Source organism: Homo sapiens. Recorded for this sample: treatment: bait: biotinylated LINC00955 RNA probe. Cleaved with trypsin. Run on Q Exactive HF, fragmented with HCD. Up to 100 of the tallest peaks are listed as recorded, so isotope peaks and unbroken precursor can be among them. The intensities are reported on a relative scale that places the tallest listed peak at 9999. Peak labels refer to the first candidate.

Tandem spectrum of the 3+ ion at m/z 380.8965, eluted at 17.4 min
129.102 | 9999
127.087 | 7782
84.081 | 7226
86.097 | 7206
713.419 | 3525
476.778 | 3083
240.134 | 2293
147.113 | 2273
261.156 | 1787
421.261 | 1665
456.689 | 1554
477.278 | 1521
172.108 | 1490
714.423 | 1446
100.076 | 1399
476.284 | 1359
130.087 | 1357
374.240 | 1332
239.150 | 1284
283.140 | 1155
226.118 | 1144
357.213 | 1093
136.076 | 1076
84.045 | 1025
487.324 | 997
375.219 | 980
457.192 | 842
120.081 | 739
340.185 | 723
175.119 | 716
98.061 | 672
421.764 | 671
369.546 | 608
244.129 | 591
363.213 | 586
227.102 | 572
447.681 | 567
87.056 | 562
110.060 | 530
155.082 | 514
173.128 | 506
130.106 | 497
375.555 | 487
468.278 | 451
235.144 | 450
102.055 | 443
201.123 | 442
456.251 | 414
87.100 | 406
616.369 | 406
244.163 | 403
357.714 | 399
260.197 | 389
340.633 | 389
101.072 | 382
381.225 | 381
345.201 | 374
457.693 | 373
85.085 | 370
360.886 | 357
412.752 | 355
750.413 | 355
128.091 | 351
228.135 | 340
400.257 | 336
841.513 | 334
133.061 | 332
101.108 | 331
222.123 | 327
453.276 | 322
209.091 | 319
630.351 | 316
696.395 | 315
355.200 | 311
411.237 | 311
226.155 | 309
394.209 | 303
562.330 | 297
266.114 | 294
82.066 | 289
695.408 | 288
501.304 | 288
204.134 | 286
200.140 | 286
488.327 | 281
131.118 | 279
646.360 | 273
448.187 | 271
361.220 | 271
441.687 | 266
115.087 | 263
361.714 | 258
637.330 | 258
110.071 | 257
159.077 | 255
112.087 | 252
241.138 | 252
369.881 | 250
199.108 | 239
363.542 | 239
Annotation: y(1) +K = 147.113; y(2) +N = 261.156; y(3) +L = 374.240; y(4) +L = 487.324; y(4)++ = 244.163; y(5) +E = 616.369; y(6) +P = 713.419; y(6)++ = 357.213; y(7) +K = 841.513; y(7)++ = 421.261; y(1)-H2O = 129.102; y(1)-NH3 = 130.087; y(2)-NH3 = 244.129; y(6)-H2O = 695.408; y(6)-NH3 = 696.395; y(7)-NH3++ = 412.752; y(8)-H2O++ = 476.284; y(8)-NH3++ = 476.778; b(2)-NH3 = 283.140; b(3)-NH3 = 411.237; b(5)-NH3 = 637.330; b(6)-NH3 = 750.413; prec-NH3+++ = 375.219; int. PEL = 340.185; int. KPE = 355.200; int. KPEL = 468.278; immonium E-H2O = 84.045; immonium K-NH3 = 84.081; immonium L/I = 86.097; immonium N = 87.056; immonium Q = 101.072; immonium K = 101.108; immonium E = 102.055; immonium K-NH3 isotope = 85.085; immonium L/I isotope = 87.100; y(1)-H2O isotope = 130.106; y(6)++ isotope = 357.714; prec-NH3+++ isotope = 375.555; y(7)++ isotope = 421.764; y(8)-NH3++ isotope = 477.278; y(4) isotope = 488.327; y(6) isotope = 714.423
Ranked matches: {"K(carb)QKPELLNK": "tentative, 60%", "(carb)-KQKPELLNK": "doubtful, 30%"}
Protein: FACT complex subunit SPT16 (SUPT16H, Q9Y5B9) | Location: 335-343 | Organism: Homo sapiens